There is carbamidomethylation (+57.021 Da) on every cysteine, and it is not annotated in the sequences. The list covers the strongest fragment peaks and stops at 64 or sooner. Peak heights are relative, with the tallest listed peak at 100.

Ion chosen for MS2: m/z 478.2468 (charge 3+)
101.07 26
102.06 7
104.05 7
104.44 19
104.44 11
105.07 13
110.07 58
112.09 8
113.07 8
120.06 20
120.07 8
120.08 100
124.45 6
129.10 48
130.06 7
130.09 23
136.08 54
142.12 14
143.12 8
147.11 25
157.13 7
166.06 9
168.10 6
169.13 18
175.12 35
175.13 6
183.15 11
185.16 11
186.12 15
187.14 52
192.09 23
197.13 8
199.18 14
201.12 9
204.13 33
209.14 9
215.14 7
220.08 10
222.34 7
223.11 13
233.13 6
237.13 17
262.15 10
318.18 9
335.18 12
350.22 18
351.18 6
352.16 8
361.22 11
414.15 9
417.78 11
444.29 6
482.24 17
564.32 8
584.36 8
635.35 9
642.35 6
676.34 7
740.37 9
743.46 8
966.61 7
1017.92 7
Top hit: IVHVDATSQFMGK [99%]
Elemental formula: C63H101N17O19S
Monoisotopic mass: 1431.7180 Da
Intensity explained: 43%
Backbone bonds with an ion: 7 of 12
Protein: GMP synthase [glutamine-hydrolyzing] (guaA, Q7WK13)
Protein positions: 283-295
Organism: Bordetella bronchiseptica
Order not shown by the fragments: I1-H3, V4-D5, T7-Q9
Labelled peaks: 147.11: y1, 204.13: y2, 335.18: y3, 482.24: y4, 350.22: b3, 564.32: b5, 635.35: b6, 318.18: b6++, 129.10: y1-H2O, 130.09: y1-NH3, 186.12: y2-H2O, 185.16: a2, 352.16: internal-HVD, 101.07: imm(Q), 104.05: imm(M), 110.07: imm(H), 120.08: imm(F)

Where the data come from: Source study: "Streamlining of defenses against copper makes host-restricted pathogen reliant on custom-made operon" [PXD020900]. Source organism: Bordetella bronchiseptica. Conditions of this sample: material: cells; medium: Stainer-Scholte medium. Proteins were proteolysed with trypsin. The instrument used was Q Exactive.